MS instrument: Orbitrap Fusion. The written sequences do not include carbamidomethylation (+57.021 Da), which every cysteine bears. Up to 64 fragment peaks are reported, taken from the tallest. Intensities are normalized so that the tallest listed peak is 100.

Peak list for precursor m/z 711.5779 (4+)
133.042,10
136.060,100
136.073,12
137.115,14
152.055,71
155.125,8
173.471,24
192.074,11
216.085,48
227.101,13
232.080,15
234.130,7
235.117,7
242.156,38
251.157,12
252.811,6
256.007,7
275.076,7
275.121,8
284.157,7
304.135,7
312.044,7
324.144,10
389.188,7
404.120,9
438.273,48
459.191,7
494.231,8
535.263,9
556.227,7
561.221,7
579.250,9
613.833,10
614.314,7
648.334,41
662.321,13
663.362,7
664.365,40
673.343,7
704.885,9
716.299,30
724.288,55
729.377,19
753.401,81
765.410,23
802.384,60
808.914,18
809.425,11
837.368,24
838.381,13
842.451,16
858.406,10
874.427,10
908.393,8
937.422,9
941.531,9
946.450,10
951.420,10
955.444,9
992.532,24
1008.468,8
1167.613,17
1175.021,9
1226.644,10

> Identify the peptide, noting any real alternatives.
NK(+8)QDDDLNCEPLS(ph)PHNITPEPVSK(+8) (prob. 99%)

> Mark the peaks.
133.042 is C(cam) immonium; 137.115 is y1-H2O; 155.125 is y1; 227.101 is internal EP; 234.130 is b2-NH3; 235.117 is internal PH; 242.156 is y2; 251.157 is b2; 275.076 is internal NC; 284.157 is y5++; 404.120 is internal NCE; 438.273 is y4; 494.231 is b4; 535.263 is y14+++; 556.227 is b9++; 613.833 is y11++; 648.334 is y12-H3PO4++; 664.365 is y6; 704.885 is y13-H3PO4++; 724.288 is b6; 753.401 is y14-H3PO4++; 765.410 is y7; 802.384 is y14++; 837.368 is b7; 838.381 is b7 13C; 858.406 is y15-NH3++; 951.420 is b8; 992.532 is y9; 1226.644 is y11

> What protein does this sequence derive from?
Activating transcription factor 7-interacting protein 1 (ATF7IP, Q6VMQ6), residues 101 to 124.